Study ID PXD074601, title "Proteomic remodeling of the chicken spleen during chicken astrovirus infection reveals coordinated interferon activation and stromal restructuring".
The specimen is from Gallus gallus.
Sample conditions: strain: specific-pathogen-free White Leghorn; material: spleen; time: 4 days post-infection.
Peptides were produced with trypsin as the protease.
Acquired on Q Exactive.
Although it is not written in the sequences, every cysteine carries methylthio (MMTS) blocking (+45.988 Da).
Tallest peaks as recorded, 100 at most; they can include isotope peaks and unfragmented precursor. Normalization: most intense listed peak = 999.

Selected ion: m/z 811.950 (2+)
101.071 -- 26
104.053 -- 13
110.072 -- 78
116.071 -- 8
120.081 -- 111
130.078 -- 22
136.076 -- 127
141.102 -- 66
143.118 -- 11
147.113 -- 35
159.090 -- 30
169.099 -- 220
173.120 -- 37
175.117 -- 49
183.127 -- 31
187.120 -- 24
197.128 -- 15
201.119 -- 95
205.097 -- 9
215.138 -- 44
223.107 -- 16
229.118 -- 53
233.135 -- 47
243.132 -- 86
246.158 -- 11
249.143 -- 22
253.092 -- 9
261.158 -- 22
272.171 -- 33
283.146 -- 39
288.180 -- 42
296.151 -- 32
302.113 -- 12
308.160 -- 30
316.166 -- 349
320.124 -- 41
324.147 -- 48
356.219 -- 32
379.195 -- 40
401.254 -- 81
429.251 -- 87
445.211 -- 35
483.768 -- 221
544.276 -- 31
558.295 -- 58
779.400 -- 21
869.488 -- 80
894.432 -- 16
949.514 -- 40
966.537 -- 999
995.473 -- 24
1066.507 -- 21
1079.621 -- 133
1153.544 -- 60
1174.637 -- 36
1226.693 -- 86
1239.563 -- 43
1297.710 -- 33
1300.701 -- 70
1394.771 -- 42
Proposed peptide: EVPAFLPPNLEQLR
Probability correct: 0.99
Alternative assignments: nothing close
Modified residues: none | Molecular formula: C75H119N19O21 | Calculated mass: 1621.8828 Da | Matched intensity: 68% | Bond coverage: 7 of 13 | Protein: Keratocan (PRELP, A0A8V1A1E8) | Neutral mass: 1621.885 Da | Stretches of unproven order: E1-V2, P8-L13
Marked peaks: 175.117 = y1 | 869.488 = y7 | 966.537 = y8 | 483.768 = y8²⁺ | 1079.621 = y9 | 1226.693 = y10 | 1297.710 = y11 | 1394.771 = y12 | 229.118 = b2 | 544.276 = b5 | 949.514 = y8-NH3 | 308.160 = b3-H2O | 379.195 = b4-H2O | 141.102 = int PA-CO | 169.099 = int PA | 197.128 = int VP | 215.138 = int LE-CO | 243.132 = int LE | 261.158 = int FL | 316.166 = int PAF | 429.251 = int PAFL | 101.071 = imm Q | 120.081 = imm F